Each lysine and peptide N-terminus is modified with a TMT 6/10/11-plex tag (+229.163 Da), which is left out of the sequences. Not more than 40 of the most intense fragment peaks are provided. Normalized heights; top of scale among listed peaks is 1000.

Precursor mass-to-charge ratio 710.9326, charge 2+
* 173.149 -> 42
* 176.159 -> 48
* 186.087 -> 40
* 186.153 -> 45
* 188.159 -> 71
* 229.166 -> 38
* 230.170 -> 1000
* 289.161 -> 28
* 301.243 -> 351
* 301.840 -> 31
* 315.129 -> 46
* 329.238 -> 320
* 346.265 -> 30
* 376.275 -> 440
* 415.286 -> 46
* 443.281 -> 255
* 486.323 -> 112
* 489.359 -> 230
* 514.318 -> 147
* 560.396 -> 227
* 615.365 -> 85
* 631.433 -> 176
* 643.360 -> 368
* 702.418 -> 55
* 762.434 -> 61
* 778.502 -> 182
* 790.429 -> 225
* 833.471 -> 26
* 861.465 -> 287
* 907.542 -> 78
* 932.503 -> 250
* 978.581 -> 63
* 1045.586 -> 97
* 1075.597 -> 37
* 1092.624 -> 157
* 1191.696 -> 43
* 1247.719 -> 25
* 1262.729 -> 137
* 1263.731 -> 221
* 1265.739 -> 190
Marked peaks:
376.275: y1
489.359: y2
560.396: y3
631.433: y4
778.502: y5
907.542: y6
978.581: y7
1092.624: y8
329.238: b1
443.281: b2
514.318: b3
643.360: b4
790.429: b5
861.465: b6
932.503: b7
1045.586: b8
1075.597: y8-NH3
301.243: a1
415.286: a2
486.323: a3
615.365: a4
762.434: a5
833.471: a6
702.418: parent-NH3++
186.087: int(NA)
315.129: int(NAE)
230.170: tag ion
Match: VNAEFAALK, probability 0.99
PTMs: only the fixed ones
Molecular formula: C60[13C]8H111N13[15N]2O17
Theoretical neutral mass: 1419.8491 Da
Precursor mass error: +1.1 ppm
Bond coverage: 8 of 8
Protein match: Paramyosin (A0A286QYA2)

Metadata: The sample was taken from Haliotis discus hannai. Conditions of this sample: run type: fraction series; material: cerebral ganglion; time of day: 00:00 (group D) and 12:00 (group L) mixed in TMT set. The sample was digested using trypsin. Mass spectrometer LTQ FT, fragmentation HCD.